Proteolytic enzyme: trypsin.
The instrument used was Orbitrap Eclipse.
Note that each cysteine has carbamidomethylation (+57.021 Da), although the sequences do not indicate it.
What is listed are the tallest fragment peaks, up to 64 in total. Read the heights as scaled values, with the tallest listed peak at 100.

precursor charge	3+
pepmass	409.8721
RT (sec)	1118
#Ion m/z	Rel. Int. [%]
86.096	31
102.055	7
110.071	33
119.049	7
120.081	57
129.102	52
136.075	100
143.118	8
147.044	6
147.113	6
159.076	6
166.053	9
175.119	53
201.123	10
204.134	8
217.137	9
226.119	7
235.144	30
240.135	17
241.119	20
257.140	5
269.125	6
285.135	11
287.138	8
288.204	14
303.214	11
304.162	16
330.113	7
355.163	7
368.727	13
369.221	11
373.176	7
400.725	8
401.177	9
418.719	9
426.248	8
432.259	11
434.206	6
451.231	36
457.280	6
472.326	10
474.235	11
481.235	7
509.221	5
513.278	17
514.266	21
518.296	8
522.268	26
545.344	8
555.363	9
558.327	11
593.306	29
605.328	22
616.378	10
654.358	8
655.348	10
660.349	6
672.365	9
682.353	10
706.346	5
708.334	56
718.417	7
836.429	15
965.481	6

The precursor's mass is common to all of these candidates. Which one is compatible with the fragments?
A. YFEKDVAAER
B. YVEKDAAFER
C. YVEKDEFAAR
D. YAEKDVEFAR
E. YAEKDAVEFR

Answer B: YVEKDAAFER.

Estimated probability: 99%
Explained peaks: 102.055 -> Imm-E | 120.081 -> Imm-F | 136.075 -> Imm-Y | 175.119 -> y1 | 226.119 -> y3++ | 235.144 -> a2 | 287.138 -> y2-NH3 | 304.162 -> y2 | 418.719 -> y7++ | 434.206 -> y3-NH3 | 451.231 -> y3 | 474.235 -> y8-H2O++ | 522.268 -> y4 | 593.306 -> y5 | 706.346 -> b6 | 708.334 -> y6 | 836.429 -> y7